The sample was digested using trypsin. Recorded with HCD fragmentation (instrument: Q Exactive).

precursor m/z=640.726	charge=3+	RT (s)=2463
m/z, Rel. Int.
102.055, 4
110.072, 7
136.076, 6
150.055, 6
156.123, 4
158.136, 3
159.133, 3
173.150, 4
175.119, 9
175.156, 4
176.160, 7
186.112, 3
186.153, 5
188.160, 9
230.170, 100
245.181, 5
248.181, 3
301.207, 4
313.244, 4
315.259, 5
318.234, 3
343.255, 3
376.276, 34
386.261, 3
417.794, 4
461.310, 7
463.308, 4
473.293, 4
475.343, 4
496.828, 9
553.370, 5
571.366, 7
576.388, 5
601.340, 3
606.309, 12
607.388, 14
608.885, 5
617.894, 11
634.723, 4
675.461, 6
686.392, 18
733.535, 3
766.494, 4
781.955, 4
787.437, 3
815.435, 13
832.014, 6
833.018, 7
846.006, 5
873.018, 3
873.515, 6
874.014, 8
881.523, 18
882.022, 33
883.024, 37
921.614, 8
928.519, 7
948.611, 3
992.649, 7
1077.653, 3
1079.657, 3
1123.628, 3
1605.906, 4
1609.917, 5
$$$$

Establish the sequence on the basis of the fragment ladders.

The precursor sits at m/z 640.726 with charge 3+, so the neutral mass is 1919.156 Da.

The y series is read from the C-terminus and starts from water plus a proton (19.018):
y1 376.276: +357.258 = K(+229.16)
y2 733.535: +357.259 = K(+229.16)
y4 921.614: +188.079 = a gap that fits G + M, or S + T (order open)
y5 992.649: +71.035 = A
The last y ion falls 927.51 short of MH+, which corresponds to residues left unassigned

b ions: N-terminus first, starting mass one proton (1.007):
b1 343.255: +342.248 = L/I with the terminal +229.16
b(n) 571.366: +228.111 = a gap that fits D + L/I, or E + V, or M + P (order open)
b(n) 686.392: +115.026 = D
b(n) 815.435: +129.043 = E
b(n) 928.519: +113.084 = L/I

Combined: [TMT6plex]-L{228.111}DELA{188.079}K[TMT6plex]K[TMT6plex]. These steps give only the mass of each gap. Mass does not tell L from I, so L stands for either.

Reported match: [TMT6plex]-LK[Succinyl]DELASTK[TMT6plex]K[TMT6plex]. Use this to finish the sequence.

228.111 = K[Succinyl] (calculated 228.111)
188.079 = ST (calculated 188.080)
The whole peptide comes to 1919.155 Da, against 1919.156 measured.

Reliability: probable, 90%
Peaks accounted for: 102.06 -> Imm-E, 230.17 -> cleaved tag, 315.26 -> a1, 343.26 -> b1, 376.28 -> y1, 417.79 -> y3++, 461.31 -> y4++, 496.83 -> y5++, 553.37 -> y6++, 571.37 -> b2, 608.89 -> y7-H2O++, 617.89 -> y7++, 634.72 -> precursor-H2O+++, 686.39 -> b3, 733.54 -> y2, 787.44 -> a4, 815.44 -> b4, 921.61 -> y4, 928.52 -> b5, 992.65 -> y5